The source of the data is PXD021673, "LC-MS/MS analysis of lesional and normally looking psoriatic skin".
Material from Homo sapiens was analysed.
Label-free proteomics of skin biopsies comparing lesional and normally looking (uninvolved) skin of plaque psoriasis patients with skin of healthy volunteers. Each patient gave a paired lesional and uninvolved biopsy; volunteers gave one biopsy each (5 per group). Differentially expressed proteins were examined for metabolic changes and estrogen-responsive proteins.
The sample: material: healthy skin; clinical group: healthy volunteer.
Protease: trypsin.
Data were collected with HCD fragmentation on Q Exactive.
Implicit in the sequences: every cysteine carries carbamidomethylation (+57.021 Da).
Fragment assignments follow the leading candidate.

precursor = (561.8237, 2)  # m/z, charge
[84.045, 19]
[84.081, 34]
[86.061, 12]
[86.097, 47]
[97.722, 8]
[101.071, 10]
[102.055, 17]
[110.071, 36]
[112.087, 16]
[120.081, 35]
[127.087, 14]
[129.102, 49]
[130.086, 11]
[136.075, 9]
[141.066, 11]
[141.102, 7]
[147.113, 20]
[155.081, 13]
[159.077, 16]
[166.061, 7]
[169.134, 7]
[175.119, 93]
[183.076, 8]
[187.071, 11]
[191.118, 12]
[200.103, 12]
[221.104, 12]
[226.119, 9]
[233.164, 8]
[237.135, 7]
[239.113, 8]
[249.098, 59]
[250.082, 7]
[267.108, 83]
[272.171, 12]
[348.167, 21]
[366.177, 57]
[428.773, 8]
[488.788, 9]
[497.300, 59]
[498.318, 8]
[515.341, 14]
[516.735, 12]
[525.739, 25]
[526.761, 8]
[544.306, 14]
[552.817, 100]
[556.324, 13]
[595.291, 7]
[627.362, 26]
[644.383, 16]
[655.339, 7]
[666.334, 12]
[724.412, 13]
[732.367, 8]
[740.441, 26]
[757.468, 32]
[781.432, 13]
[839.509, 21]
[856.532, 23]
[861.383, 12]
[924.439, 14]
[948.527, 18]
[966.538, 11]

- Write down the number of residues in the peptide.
  Peptide length = 9 residues.

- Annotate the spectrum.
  [(175.119, "y1"), (515.341, "y4"), (644.383, "y5"), (757.468, "y6"), (856.532, "y7"), (428.773, "y7 2+"), (497.300, "y8 2+"), (267.108, "b2"), (366.177, "b3"), (948.527, "b8"), (498.318, "y4-NH3"), (627.362, "y5-NH3"), (740.441, "y6-NH3"), (839.509, "y7-NH3"), (488.788, "y8-NH3 2+"), (249.098, "b2-H2O"), (348.167, "b3-H2O"), (102.055, "a1"), (239.113, "a2"), (552.817, "precursor-H2O 2+"), (237.135, "int(HV)"), (84.045, "Imm-E-H2O"), (86.097, "Imm-L/I"), (110.071, "Imm-H"), (112.087, "Imm-R-NH3")]

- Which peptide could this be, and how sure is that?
  EHVIEALRR
Certainty: 99%
Also possible: n/a

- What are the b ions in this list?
  b2, b3 and b8.